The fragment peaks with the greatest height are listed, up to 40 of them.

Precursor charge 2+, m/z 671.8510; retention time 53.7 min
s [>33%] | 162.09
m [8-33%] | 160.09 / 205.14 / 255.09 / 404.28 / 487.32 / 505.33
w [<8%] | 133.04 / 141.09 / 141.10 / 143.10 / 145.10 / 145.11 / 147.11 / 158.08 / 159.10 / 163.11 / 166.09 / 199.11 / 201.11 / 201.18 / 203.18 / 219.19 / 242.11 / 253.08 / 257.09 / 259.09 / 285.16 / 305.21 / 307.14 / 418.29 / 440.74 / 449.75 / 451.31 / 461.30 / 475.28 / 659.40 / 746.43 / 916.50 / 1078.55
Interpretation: [iTRAQ8plex]-VTPGSTC[Carbamidomethyl]AVF, 99%
Molecular formula: C52[13C]7H95N14[15N]O18S | Calculated monoisotopic mass: 1341.6905 Da | Precursor mass error: -2.3 ppm | Intensity explained: 22% | Bond coverage: 6 of 9 | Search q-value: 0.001 | Precursor neutral mass: 1341.687 Da | Order not shown by the fragments: P3-G4, T6-A8
Explained peaks: {"133.04": "imm(C(cam))", "166.09": "y1", "305.21": "whole tag", "404.28": "b1", "487.32": "b2-H2O", "505.33": "b2", "659.40": "b4", "746.43": "b5", "1078.55": "b8"}

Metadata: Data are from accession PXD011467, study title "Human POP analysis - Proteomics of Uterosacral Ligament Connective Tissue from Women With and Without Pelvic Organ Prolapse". Origin (species): Homo sapiens. Conditions of this sample: material: uterosacral ligament connective tissue. Protein cleavage by trypsin. MS/MS acquired on Q Exactive.